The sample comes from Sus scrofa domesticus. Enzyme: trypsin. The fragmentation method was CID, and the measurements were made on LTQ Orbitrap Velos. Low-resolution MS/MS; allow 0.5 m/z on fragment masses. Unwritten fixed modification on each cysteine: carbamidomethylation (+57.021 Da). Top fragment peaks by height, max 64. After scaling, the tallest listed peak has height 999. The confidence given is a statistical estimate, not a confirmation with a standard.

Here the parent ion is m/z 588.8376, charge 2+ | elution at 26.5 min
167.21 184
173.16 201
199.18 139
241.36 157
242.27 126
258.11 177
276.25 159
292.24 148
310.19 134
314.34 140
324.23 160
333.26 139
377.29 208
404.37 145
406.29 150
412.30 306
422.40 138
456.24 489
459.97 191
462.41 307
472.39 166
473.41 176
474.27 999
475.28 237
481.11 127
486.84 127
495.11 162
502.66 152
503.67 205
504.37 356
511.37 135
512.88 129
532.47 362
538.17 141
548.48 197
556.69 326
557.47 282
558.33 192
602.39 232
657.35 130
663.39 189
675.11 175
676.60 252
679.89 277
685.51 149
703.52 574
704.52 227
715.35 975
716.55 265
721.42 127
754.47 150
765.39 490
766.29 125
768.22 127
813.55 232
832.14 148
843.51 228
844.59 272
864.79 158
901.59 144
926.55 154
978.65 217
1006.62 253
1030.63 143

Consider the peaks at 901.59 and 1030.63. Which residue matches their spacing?
Between the peaks lies a gap of 129.04, matching glutamate (E), for which the residue mass is 129.04.

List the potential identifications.
LGYKLQPTEK
Conf.: 99%

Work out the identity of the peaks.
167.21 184 n/a
173.16 201 n/a
199.18 139 n/a
241.36 157 n/a
242.27 126 n/a
258.11 177 n/a
276.25 159 y2
292.24 148 n/a
310.19 134 n/a
314.34 140 n/a
324.23 160 n/a
333.26 139 n/a
377.29 208 y3
404.37 145 n/a
406.29 150 n/a
412.30 306 n/a
422.40 138 y7²⁺
456.24 489 n/a
459.97 191 n/a
462.41 307 b4
472.39 166 n/a
473.41 176 n/a
474.27 999 y4
475.28 237 y4+i
481.11 127 n/a
486.84 127 n/a
495.11 162 n/a
502.66 152 n/a
503.67 205 n/a
504.37 356 n/a
511.37 135 n/a
512.88 129 n/a
532.47 362 y9²⁺
538.17 141 n/a
548.48 197 n/a
556.69 326 n/a
557.47 282 n/a
558.33 192 n/a
602.39 232 y5
657.35 130 n/a
663.39 189 n/a
675.11 175 n/a
676.60 252 n/a
679.89 277 n/a
685.51 149 b6-H2O
703.52 574 b6
704.52 227 b6+i
715.35 975 y6
716.55 265 y6+i
721.42 127 n/a
754.47 150 n/a
765.39 490 n/a
766.29 125 n/a
768.22 127 n/a
813.55 232 n/a
832.14 148 n/a
843.51 228 y7
844.59 272 n/a
864.79 158 n/a
901.59 144 b8
926.55 154 n/a
978.65 217 n/a
1006.62 253 y8
1030.63 143 b9

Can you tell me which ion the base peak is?
Ion y4 is the peak at m/z 474.27: the last 4 residues (PTEK), charge 1+.

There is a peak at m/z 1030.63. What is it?
You are looking at b9 at m/z 1030.63, which corresponds to the first 9 residues (LGYKLQPTE), charge 1+.

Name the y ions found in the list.
y2, y3, y4, y5, y6, y7, y8 and y9.